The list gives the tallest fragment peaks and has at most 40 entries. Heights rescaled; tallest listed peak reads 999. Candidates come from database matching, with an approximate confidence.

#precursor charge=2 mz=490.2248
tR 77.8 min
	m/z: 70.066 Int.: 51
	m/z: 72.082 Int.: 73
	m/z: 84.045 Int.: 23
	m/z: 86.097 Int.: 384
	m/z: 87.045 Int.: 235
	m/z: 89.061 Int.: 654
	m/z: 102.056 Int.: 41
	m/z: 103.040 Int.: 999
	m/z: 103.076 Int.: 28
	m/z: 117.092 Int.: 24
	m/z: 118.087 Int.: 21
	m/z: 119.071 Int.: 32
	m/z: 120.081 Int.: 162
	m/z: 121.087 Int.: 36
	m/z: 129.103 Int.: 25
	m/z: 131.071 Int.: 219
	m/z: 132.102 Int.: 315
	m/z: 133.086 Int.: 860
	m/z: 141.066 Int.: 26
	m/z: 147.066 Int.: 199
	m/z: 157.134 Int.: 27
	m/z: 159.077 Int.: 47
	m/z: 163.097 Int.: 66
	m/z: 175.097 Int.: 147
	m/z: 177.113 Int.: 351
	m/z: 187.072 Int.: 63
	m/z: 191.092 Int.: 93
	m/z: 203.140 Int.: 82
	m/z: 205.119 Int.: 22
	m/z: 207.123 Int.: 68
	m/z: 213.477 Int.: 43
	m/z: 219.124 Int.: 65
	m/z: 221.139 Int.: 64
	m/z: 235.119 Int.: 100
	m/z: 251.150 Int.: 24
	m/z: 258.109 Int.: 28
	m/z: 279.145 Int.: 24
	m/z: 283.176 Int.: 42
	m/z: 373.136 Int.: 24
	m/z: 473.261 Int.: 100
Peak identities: y1 = 132.102, y2 = 203.140, b2 = 187.072, b3 = 258.109, a2 = 159.077, E-H2O immonium = 84.045, L/I immonium = 86.097, E immonium = 102.056, F immonium = 120.081, F immonium isotope = 121.087
Suggested sequence: GEANEEFAL, 85%; anything else, 15%
Mods: none | Formula: C42H62N10O17 | Calculated monoisotopic mass: 978.4294 Da | Precursor mass error: +5.7 ppm | Matched intensity: 20% | Organism: Homo sapiens | Observed mass: 978.435 Da | Residues whose order the peaks leave open: G1-E2, N4-F7

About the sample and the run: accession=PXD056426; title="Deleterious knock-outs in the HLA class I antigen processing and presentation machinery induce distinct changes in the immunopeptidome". Taxon: Homo sapiens. The peptides were measured without protease digestion. The peptide ions were fragmented by HCD; the mass spectrometer was Q Exactive HF.